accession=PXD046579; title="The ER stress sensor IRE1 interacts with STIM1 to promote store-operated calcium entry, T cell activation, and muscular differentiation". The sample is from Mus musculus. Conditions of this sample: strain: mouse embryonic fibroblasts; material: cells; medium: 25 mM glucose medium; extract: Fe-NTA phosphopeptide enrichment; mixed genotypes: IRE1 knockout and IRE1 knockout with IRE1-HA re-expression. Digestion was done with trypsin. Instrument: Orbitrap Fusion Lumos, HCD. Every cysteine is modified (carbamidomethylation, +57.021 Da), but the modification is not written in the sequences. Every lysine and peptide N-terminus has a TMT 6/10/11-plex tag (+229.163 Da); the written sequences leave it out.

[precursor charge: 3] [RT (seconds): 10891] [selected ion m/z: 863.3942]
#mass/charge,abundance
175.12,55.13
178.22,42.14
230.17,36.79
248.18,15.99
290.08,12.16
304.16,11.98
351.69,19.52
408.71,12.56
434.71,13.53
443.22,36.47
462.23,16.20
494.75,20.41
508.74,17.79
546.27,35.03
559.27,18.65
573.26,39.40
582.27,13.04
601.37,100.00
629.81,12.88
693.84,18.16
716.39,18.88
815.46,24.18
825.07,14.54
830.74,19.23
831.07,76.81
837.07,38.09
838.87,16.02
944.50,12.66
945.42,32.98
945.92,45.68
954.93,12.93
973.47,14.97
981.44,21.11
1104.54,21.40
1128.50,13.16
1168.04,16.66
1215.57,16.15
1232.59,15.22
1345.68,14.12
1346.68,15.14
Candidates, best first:
- SNDRNS[+79.9663]MEIQCEVDALLER (99%)
Elemental formula: C98[13C]4H172N30[15N]O41PS2
Calculated mass: 2587.1611 Da
Precursor mass error: -0.1 ppm
Matched intensity: 64%
Cleavages seen: 12 of 18
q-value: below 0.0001
Protein's organism: Mus musculus
Neutral mass: 2587.161 Da
What each peak is:
175.12 y1
230.17 cleaved tag
290.08 internal CE
304.16 y2
351.69 b4^2
408.71 b5^2
443.22 b6-H3PO4^2
508.74 b7-H3PO4^2
546.27 b3
573.26 b8-H3PO4^2
601.37 y5
629.81 b9-H3PO4^2
693.84 b10-H3PO4^2
716.39 y6
815.46 y7
830.74 precursor-H3PO4^3
944.50 y8
945.42 b14-H3PO4^2
945.92 b14-H3PO4^2 isotope
1104.54 y9
1215.57 y10-NH3
1232.59 y10
1345.68 y11
1346.68 y11 isotope